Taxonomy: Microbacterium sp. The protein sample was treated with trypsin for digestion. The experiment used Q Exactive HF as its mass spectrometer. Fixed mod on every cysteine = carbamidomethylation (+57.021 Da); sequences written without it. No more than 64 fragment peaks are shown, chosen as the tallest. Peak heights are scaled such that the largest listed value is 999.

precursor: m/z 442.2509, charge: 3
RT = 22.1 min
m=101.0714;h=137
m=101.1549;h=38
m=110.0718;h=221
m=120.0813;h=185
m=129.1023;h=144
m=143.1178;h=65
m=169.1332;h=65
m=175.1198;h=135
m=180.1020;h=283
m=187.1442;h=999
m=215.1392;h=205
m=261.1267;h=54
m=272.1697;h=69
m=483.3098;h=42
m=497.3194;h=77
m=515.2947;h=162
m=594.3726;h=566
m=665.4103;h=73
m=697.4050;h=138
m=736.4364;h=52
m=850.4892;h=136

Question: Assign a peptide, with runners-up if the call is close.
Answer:
1) TLLM[Oxidation]NAAPPKPR (99%)

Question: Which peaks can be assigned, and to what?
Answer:
y1	175.1198
y2	272.1697
y4	497.3194
y5	594.3726
y6	665.4103
y8	850.4892
b2	215.1392
a2	187.1442
LM[Oxidation] internal	261.1267

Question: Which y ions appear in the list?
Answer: y1, y2, y4, y5, y6 and y8.

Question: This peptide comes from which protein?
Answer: DNA topoisomerase (ATP-hydrolyzing) (F6W70_08890, A0AAD3ZZX7, Microbacterium maritypicum), residues 490 to 501 (not unique: other genes encoding it, 3).